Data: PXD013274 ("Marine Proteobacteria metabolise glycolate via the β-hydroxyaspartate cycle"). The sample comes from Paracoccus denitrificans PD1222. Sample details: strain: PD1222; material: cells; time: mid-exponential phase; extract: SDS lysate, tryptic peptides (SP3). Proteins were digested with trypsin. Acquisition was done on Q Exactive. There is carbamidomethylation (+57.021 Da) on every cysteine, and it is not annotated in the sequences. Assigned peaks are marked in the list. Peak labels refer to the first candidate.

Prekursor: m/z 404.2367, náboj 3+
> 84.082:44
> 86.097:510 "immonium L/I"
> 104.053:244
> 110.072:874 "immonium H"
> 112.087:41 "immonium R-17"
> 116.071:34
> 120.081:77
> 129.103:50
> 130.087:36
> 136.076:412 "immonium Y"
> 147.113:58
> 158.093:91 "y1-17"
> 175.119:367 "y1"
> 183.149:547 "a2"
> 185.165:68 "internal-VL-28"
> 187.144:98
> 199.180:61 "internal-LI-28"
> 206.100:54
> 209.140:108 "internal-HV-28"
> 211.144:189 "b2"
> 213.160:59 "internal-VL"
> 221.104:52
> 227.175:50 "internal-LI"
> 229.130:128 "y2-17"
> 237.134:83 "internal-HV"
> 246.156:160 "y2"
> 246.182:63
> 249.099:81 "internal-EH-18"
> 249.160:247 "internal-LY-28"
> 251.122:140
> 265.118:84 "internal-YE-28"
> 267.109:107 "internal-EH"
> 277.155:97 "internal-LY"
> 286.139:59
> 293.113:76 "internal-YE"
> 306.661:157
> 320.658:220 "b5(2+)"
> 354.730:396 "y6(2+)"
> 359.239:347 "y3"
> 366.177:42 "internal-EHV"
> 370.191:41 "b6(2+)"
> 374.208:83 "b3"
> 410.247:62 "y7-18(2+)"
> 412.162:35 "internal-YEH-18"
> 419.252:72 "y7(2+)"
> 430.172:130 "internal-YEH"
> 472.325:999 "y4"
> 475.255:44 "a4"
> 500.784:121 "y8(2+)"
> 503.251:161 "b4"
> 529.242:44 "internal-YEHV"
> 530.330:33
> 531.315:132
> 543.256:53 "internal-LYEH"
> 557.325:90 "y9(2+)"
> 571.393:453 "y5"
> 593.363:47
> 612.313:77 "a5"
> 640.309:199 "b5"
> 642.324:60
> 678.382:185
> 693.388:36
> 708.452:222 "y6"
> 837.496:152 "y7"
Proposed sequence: PLYEHVLIAR (prob. 99%)
Mods: none
Formula: C57H91N15O14
Precursor error: +1.1 ppm
Share of listed intensity explained: 84%
Bond coverage: 9 of 9
From protein: Small ribosomal subunit protein bS6 (rpsF, A1B0F8)
Location: 2-11
Observed mass: 1209.688 Da
Order not shown by the fragments: none